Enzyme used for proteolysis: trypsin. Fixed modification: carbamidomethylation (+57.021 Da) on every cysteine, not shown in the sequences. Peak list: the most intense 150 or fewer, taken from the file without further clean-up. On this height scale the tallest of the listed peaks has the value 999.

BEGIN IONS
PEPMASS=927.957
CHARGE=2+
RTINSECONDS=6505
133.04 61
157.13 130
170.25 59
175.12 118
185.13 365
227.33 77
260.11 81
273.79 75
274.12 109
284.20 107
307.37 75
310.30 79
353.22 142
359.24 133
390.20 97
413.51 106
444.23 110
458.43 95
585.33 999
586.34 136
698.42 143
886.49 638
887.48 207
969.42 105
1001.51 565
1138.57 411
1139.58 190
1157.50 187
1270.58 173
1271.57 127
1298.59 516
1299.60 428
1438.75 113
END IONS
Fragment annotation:
175.12 → y1
359.24 → y3
585.33 → y5
698.42 → y6
886.49 → y8
1001.51 → y9
1138.57 → y10
1298.59 → y11
185.13 → b2
284.20 → b3
444.23 → b4
969.42 → b8
1157.50 → b10
1270.58 → b11
157.13 → a2
260.11 → int VC
274.12 → int CI
133.04 → Imm-C(cam)
586.34 → y5 M+1
1139.58 → y10 M+1
1299.60 → y11 M+1
Proposed peptide: LAVCICHDGMIPELAR
Estimated probability: 99%
Next best: nothing close
Mods: only the fixed ones; Theoretical neutral mass: 1853.8950 Da; Cleavages seen: 11 of 15; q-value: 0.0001; From protein: Formamidase (amiF, O25836); Residues: 161-176; Neutral mass: 1853.899 Da; Order not shown by the fragments: L1-A2, G9-M10, P12-E13, L14-A15